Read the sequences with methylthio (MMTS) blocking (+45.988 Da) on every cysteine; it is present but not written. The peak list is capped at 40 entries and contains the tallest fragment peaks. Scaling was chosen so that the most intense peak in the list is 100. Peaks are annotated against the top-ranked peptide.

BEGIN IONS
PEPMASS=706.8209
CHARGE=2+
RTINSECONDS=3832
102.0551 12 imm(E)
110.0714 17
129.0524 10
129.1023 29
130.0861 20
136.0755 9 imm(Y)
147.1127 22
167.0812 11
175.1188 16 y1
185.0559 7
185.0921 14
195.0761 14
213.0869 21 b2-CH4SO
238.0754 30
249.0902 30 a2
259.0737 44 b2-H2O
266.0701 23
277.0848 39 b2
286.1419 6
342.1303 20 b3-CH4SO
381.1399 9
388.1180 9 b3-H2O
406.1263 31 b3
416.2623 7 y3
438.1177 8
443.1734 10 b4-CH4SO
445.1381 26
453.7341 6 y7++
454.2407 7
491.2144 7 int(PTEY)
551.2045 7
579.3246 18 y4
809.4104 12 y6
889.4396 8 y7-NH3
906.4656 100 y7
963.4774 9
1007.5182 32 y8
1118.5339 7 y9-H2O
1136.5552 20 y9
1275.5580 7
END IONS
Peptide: M(+15.99)EETPTEYLQR [99%]
Modifications: oxidation on M1
Chemical formula: C59H93N15O23S
Precursor error: -1.2 ppm
Cleavages seen: 7 of 10
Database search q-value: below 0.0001
Precursor neutral mass: 1411.627 Da
Order not shown by the fragments: M1-E2, T6-E7, L9-Q10

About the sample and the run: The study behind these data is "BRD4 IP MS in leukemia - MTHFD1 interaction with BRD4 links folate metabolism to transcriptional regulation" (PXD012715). Origin (species): Homo sapiens. Sample conditions: material: nuclear extract of leukemia cells; extract: BRD4 immunopurification, on-bead digest. The peptides come from proteins digested with trypsin. Acquisition: HCD on Q Exactive.